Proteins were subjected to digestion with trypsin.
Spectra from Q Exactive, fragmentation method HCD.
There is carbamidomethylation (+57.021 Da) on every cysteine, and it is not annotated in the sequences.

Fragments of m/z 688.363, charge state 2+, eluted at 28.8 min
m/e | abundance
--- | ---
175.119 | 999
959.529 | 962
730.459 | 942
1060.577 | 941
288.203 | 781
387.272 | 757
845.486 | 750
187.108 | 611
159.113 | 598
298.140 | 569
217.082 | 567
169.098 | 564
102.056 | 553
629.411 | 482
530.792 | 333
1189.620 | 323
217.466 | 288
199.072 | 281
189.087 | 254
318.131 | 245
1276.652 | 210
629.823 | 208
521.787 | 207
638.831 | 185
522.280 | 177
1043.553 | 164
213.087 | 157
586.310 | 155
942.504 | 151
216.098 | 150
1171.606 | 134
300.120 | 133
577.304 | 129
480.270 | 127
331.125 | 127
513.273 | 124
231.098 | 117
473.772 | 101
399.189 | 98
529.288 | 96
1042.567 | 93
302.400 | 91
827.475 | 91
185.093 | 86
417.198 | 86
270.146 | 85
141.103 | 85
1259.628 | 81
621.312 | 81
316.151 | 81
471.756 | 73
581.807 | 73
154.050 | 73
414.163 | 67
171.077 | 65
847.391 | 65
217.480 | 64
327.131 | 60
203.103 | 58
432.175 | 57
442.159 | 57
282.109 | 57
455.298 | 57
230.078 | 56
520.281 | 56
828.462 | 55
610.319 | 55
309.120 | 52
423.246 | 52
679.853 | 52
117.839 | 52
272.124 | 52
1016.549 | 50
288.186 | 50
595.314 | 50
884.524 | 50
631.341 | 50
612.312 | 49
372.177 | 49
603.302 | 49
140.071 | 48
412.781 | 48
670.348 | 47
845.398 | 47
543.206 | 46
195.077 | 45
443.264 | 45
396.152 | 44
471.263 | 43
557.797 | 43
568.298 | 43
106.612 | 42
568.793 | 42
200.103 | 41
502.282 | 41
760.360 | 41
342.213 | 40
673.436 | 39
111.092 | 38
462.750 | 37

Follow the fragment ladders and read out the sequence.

The precursor is at m/z 688.363, its charge is 2+, and its neutral mass is 1374.711 Da.

Beginning at water plus a proton (19.018), read the y ions from the C-terminus:
y1 175.119: +156.101 = R
y2 288.203: +113.084 = L/I
y3 387.272: +99.069 = V
y? 629.411: +242.139 = a gap consistent with E + L/I, or K + N
y? 730.459: +101.048 = T
y? 845.486: +115.027 = D
y? 959.529: +114.043 = N
y? 1060.577: +101.048 = T
y? 1189.620: +129.043 = E
y? 1276.652: +87.032 = S
Spacing between the final y ion and MH+: 99.07 = V

Stepping through the b ions from the N-terminus, beginning from a proton (1.007):
b2 187.108: +186.101 = a gap consistent with S + V
b3 316.151: +129.043 = E
b4 417.198: +101.047 = T

Putting the steps together: VSETNDT<gap 242.139>VLR. This is not a full sequence. Leu and Ile weigh the same, so both are written L.

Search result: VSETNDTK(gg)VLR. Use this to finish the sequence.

K(gg) weighs 242.138, for the gap of 242.139.
Its calculated mass is 1374.710 Da, and the precursor gives 1374.711.

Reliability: 0.99
Marked peaks: E immonium = 102.056 | a2 = 159.113 | b2-H2O = 169.098 | y1 = 175.119 | b2 = 187.108 | int SE-CO = 189.087 | int SE-H2O = 199.072 | int ET-CO = 203.103 | int ET-H2O = 213.087 | int TN = 216.098 | int SE = 217.082 | int ND = 230.078 | int ET = 231.098 | y2 = 288.203 | b3-H2O = 298.140 | int SET-H2O = 300.120 | b3 = 316.151 | int SET = 318.131 | int TND = 331.125 | int K(gg)V = 342.213 | y3 = 387.272 | b4-H2O = 399.189 | b4 = 417.198 | y6^2 = 423.246 | int SETN = 432.175 | int TK(gg)V = 443.264 | int K(gg)VL = 455.298 | y7-H2O^2 = 471.263 | y7-NH3^2 = 471.756 | y7^2 = 480.270 | y8-H2O^2 = 521.787 | y8-NH3^2 = 522.280 | y8^2 = 530.792 | y9-H2O^2 = 586.310 | y9^2 = 595.314 | y4 = 629.411 | y10-H2O^2 = 629.823 | y10^2 = 638.831 | parent-NH3^2 = 679.853 | y5 = 730.459 | y6-H2O = 827.475 | y6-NH3 = 828.462 | y6 = 845.486 | y7-NH3 = 942.504 | y7 = 959.529 | y8-H2O = 1042.567 | y8-NH3 = 1043.553 | y8 = 1060.577 | y9-H2O = 1171.606 | y9 = 1189.620 | y10-NH3 = 1259.628 | y10 = 1276.652